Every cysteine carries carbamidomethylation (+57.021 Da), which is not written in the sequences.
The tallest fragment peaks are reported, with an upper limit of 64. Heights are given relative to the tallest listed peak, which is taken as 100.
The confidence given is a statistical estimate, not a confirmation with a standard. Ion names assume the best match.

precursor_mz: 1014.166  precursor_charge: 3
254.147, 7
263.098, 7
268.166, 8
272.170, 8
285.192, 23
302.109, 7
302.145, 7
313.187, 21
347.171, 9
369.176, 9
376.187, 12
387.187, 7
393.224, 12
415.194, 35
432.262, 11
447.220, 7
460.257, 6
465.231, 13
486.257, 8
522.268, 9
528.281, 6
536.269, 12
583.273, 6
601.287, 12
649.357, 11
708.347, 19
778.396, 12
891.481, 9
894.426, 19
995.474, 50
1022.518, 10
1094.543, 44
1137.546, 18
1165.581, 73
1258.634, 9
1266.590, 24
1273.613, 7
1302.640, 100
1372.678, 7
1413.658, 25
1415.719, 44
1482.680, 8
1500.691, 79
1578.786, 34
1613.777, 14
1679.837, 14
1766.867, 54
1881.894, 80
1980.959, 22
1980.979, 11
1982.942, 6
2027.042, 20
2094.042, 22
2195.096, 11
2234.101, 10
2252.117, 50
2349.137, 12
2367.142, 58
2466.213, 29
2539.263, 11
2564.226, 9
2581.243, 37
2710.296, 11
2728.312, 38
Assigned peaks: 393.22 [y3] | 522.27 [y4] | 708.35 [y5] | 894.43 [y6] | 995.47 [y7] | 1094.54 [y8] | 1165.58 [y9] | 1302.64 [y10] | 1415.72 [y11] | 1578.79 [y12] | 1679.84 [y13] | 1766.87 [y14] | 1881.89 [y15] | 1980.96 [y16] | 2094.04 [y17] | 2195.10 [y18] | 2252.12 [y19] | 2367.14 [y20] | 2466.21 [y21] | 2581.24 [y22] | 2728.31 [y23] | 313.19 [b4] | 460.26 [b5] | 2234.10 [y19-18] | 2349.14 [y20-18] | 2564.23 [y22-17] | 2710.30 [y23-18] | 285.19 [a4] | 432.26 [a5] | 376.19 [internal LFD] | 387.19 [internal DGTL] | 465.23 [internal STYL]
Peptide candidates:
#1 GAALFDVDGTLVDSTYLHAVTWWEAFR	99%
Mods: none
Monoisotopic mass: 3039.4767 Da
Explained intensity: 69%
Cleavages seen: 21 of 26
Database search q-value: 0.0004
Protein match: Phosphoglycolate phosphatase (gph1, A0ABY3YVZ8)
Protein's organism: Streptomyces rimosus

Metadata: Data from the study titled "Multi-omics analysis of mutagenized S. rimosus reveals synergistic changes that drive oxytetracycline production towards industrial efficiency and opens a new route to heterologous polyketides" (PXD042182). The sample under study is from Streptomyces rimosus subsp. rimosus. Sample details: material: cells. Proteins were subjected to digestion with trypsin. The instrument used was Q Exactive HF. Fragment m/z values are singly charged equivalents where a charge could be assigned, and as recorded otherwise.